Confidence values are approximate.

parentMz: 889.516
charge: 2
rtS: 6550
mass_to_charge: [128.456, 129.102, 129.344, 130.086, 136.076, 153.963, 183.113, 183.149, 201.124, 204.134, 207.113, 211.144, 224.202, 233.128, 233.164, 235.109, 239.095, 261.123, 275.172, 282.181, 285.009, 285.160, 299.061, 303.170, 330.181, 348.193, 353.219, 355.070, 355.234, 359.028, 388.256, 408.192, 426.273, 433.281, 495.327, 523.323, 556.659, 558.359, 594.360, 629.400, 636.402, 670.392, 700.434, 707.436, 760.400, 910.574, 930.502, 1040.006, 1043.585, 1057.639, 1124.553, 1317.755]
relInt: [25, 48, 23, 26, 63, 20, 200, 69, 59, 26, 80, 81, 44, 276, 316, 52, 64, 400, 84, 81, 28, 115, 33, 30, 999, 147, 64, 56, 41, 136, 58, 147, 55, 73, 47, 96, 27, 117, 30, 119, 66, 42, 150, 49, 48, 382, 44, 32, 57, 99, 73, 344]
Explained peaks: y_2 +GK at 204.134, y_3 +A at 275.172, y_4 +L at 388.256, y_6 +GL at 558.359, y_7 +A at 629.400, y_8 +A at 700.434, y_10 +PL at 910.574, y_11 +F at 1057.639, y_13 +PY at 1317.755, b_2 +IS at 201.124, b_3 +F at 348.193, y_1-H2O at 129.102, y_1-NH3 at 130.086, b_2-H2O at 183.113, b_3-H2O at 330.181, int(IP-CO) at 183.149, int(SF-CO) at 207.113, int(IP) at 211.144, int(PY-CO) at 233.128, int(SF) at 235.109, int(PY) at 261.123, int(PLA) at 282.181, int(PLAA) at 353.219, int(AGLL) at 355.234, int(PYF) at 408.192, int(PLAAGL) at 523.323, Imm-Y at 136.076
Suggested sequence: ISFIPYFPLAAGLLAGK - 99%
Modified residues: none; Formula: C89H136N18O20; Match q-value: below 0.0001; Source protein: Protein IolS (iolS, A0A0B6AM42); Protein's organism: Priestia megaterium; Neutral mass: 1777.017 Da

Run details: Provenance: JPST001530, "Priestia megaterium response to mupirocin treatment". Organism(s): Priestia megaterium NBRC 15308 = ATCC 14581. The digesting enzyme was trypsin. MS/MS acquired on Q Exactive.